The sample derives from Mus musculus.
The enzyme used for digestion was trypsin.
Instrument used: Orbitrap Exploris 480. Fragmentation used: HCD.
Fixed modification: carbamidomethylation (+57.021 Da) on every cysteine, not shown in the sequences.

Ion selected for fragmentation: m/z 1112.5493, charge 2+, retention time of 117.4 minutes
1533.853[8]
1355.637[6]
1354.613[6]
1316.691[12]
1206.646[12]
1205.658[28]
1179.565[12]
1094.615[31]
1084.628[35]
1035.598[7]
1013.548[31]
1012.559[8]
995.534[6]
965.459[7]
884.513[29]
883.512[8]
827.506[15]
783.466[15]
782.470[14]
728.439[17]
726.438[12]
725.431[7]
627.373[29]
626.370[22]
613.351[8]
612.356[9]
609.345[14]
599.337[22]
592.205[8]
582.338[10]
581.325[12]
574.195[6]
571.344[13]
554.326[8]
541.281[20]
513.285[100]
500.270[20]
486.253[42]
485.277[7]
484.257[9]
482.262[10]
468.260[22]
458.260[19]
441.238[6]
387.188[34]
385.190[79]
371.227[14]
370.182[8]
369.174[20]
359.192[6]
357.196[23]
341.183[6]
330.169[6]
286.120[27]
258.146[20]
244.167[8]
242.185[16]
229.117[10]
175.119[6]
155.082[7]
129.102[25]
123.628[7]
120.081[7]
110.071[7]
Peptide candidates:
1) CTNSEVTVQPSPYLSFGLPK	weak, 60%
Annotation: imm F at 120.08, y1-H2O at 129.10, y2 at 244.17, b5-H2O at 574.20, b5 at 592.21, y11 at 1205.66, y12-NH3 at 1316.69, y14 at 1533.85